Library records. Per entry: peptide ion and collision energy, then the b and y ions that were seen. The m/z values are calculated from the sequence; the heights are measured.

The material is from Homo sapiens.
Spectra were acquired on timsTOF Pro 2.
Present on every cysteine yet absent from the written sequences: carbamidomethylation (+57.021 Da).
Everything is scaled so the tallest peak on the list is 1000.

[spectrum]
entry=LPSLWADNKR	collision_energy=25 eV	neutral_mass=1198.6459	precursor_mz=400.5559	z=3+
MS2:
* [395.204, 699] <y6^2>
* [417.257, 639] <y3>
* [451.746, 650] <y7^2>
* [532.284, 259] <y4>
* [543.788, 1000] <y9^2>
* [603.321, 699] <y5>
* [668.377, 584] <b6>
* [789.400, 217] <y6>
* [902.484, 325] <y7>
* [989.516, 307] <y8>

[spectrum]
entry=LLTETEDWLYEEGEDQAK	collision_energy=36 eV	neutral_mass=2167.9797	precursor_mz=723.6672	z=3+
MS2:
* [227.175, 342] <b2>
* [346.208, 325] <y3>
* [457.266, 342] <b4>
* [461.235, 396] <y4>
* [534.728, 354] <y9^2>
* [558.313, 350] <b5>
* [590.278, 358] <y5>
* [591.270, 429] <y10^2>
* [647.299, 1000] <y6>
* [687.356, 242] <b6>
* [776.342, 737] <y7>
* [802.383, 321] <b7>
* [905.385, 958] <y8>
* [971.913, 333] <y16^2>
* [988.462, 550] <b8>
* [1068.448, 642] <y9>
* [1101.546, 171] <b9>
* [1181.532, 42] <y10>
* [1367.611, 42] <y11>
* [1393.652, 75] <b11>

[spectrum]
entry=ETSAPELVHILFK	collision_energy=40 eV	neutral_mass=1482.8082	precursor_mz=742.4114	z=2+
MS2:
* [294.181, 791] <y2>
* [318.130, 813] <b3>
* [389.167, 670] <b4>
* [407.265, 439] <y3>
* [657.408, 846] <y5>
* [756.477, 637] <y6>
* [869.561, 714] <y7>
* [964.473, 681] <b9>
* [998.603, 890] <y8>
* [1077.557, 637] <b10>
* [1095.656, 1000] <y9>
* [1190.642, 483] <b11>
* [1253.725, 121] <y11>

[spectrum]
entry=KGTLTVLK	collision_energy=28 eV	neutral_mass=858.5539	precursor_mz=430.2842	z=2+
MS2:
* [359.265, 1000] <y3>
* [400.255, 439] <b4>
* [460.313, 415] <y4>
* [501.303, 610] <b5>
* [600.372, 480] <b6>
* [674.445, 984] <y6>
* [713.456, 805] <b7>
* [731.466, 512] <y7>

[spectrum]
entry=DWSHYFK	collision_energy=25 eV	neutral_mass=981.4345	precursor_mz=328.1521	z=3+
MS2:
* [294.181, 1000] <y2>
* [297.655, 586] <y4^2>
* [389.146, 473] <b3>
* [457.245, 432] <y3>
* [594.303, 112] <y4>
* [681.336, 325] <y5>

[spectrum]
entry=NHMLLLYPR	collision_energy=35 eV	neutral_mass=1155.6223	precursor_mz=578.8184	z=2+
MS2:
* [252.109, 728] <b2>
* [383.150, 835] <b3>
* [496.234, 1000] <b4>
* [548.319, 524] <y4>
* [609.318, 476] <b5>
* [661.403, 505] <y5>
* [774.487, 874] <y6>
* [905.528, 612] <y7>

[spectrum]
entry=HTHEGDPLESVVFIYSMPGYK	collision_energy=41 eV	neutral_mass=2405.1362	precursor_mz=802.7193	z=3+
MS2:
* [367.198, 250] <y3>
* [376.173, 190] <b3>
* [387.662, 71] <b7^2>
* [444.204, 294] <b8^2>
* [464.250, 195] <y4>
* [505.215, 133] <b4>
* [508.725, 197] <b9^2>
* [552.241, 624] <b10^2>
* [595.291, 228] <y5>
* [601.775, 418] <b11^2>
* [602.807, 277] <y10^2>
* [651.310, 210] <b12^2>
* [652.341, 69] <y11^2>
* [677.264, 460] <b6>
* [682.323, 274] <y6>
* [724.844, 144] <b13^2>
* [760.379, 168] <y13^2>
* [774.317, 128] <b7>
* [781.386, 232] <b14^2>
* [845.386, 1000] <y7>
* [887.401, 184] <b8>
* [958.470, 232] <y8>
* [1016.443, 190] <b9>
* [1020.480, 206] <b18^2>
* [1103.475, 155] <b10>
* [1105.539, 179] <y9>
* [1135.046, 170] <y20^2>
* [1202.544, 133] <b11>
* [1204.607, 119] <y10>
* [1301.612, 117] <b12>
* [1303.676, 46] <y11>
* [1390.708, 111] <y12>
* [1519.750, 22] <y13>

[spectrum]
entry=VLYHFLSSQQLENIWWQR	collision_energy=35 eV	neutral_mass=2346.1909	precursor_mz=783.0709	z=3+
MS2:
* [376.223, 283] <b3>
* [474.253, 410] <b8^2>
* [489.257, 700] <y3>
* [513.282, 181] <b4>
* [516.257, 160] <y7^2>
* [538.282, 365] <b9^2>
* [572.799, 283] <y8^2>
* [602.311, 720] <b10^2>
* [636.828, 590] <y9^2>
* [658.854, 707] <b11^2>
* [660.350, 375] <b5>
* [675.336, 1000] <y4>
* [700.857, 208] <y10^2>
* [723.375, 358] <b12^2>
* [773.434, 177] <b6>
* [780.396, 184] <b13^2>
* [787.889, 355] <y12^2>
* [788.420, 160] <y5>
* [836.938, 877] <b14^2>
* [844.431, 304] <y13^2>
* [860.466, 263] <b7>
* [902.463, 420] <y6>
* [917.965, 345] <y14^2>
* [929.978, 382] <b15^2>
* [947.499, 252] <b8>
* [1023.018, 126] <b16^2>
* [1031.506, 450] <y7>
* [1068.026, 160] <y16^2>
* [1075.557, 778] <b9>
* [1144.590, 352] <y8>
* [1203.616, 297] <b10>
* [1272.648, 198] <y9>
* [1316.700, 150] <b11>
* [1672.869, 119] <b14>

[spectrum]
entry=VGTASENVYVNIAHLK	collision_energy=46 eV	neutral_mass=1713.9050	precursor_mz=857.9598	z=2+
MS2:
* [147.113, 49] <y1>
* [258.145, 692] <b3>
* [397.256, 412] <y3>
* [416.214, 434] <b5>
* [468.293, 561] <y4>
* [581.377, 489] <y5>
* [659.299, 412] <b7>
* [695.420, 517] <y6>
* [758.368, 571] <b8>
* [794.488, 286] <y7>
* [921.431, 319] <b9>
* [957.552, 1000] <y8>
* [1056.620, 489] <y9>
* [1170.663, 291] <y10>
* [1299.706, 225] <y11>
* [1386.738, 335] <y12>
* [1558.822, 49] <y14>

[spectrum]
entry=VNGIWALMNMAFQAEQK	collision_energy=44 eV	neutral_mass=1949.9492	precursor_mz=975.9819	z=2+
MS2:
* [475.251, 1000] <y4>
* [570.303, 567] <b5>
* [641.341, 231] <b6>
* [750.378, 615] <y6>
* [885.465, 500] <b8>
* [952.456, 615] <y8>
* [1310.623, 221] <y11>
* [1381.660, 298] <y12>

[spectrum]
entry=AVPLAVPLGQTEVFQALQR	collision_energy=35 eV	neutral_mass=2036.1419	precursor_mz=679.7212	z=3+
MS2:
* [381.250, 348] <b4>
* [381.716, 640] <y6^2>
* [416.262, 428] <y3>
* [431.251, 702] <y7^2>
* [452.287, 509] <b5>
* [487.299, 596] <y4>
* [495.772, 578] <y8^2>
* [546.296, 627] <y9^2>
* [551.355, 596] <b6>
* [615.357, 1000] <y5>
* [638.836, 702] <y11^2>
* [648.408, 665] <b7>
* [695.378, 658] <y12^2>
* [743.904, 677] <y13^2>
* [762.426, 696] <y6>
* [793.438, 646] <y14^2>
* [818.513, 304] <b9>
* [861.494, 988] <y7>
* [885.499, 534] <y16^2>
* [934.025, 584] <y17^2>
* [946.572, 224] <b10>
* [983.560, 56] <y18^2>
* [990.537, 199] <y8>
* [1047.620, 205] <b11>
* [1091.584, 497] <y9>
* [1276.664, 323] <y11>
* [1486.801, 298] <y13>